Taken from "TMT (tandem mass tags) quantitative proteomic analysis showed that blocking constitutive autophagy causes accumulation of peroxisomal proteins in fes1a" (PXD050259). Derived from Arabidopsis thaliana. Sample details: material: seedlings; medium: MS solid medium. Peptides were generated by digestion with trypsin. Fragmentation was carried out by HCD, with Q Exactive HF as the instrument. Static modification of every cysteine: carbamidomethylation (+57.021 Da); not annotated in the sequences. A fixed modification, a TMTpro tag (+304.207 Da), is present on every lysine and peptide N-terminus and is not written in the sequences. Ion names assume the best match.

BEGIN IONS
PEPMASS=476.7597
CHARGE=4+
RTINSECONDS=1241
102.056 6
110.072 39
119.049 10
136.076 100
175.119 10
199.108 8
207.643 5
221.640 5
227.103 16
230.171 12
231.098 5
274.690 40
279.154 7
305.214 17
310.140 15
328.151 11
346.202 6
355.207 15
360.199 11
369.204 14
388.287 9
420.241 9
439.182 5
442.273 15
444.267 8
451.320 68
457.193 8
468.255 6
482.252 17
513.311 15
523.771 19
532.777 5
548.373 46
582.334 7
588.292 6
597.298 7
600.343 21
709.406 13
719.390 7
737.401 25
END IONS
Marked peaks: imm. E (102.056), imm. H (110.072), imm. Y (136.076), PE-CO internal (199.108), b1^2 (221.640), PE internal (227.103), ET internal (231.098), y2^2 (274.690), tag ion (305.214), PET-H2O internal (310.140), PET internal (328.151), b4-H2O^2 (360.199), b4^2 (369.204), b1 (442.273), y1 (451.320), PETE internal (457.193), b6^2 (482.252), b2 (513.311), b7-H2O^2 (523.771), b7^2 (532.777), y2 (548.373), b3-H2O (582.334), b8-H2O^2 (588.292), b8^2 (597.298), b3 (600.343), a4 (709.406), b4-H2O (719.390), b4 (737.401)
Putative peptide: HASHPETEYPK [firm]
Modified residues: only the fixed ones; Error: +0.6 ppm; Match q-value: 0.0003; Observed mass: 1903.010 Da; Residues the ladder does not order: P5-E6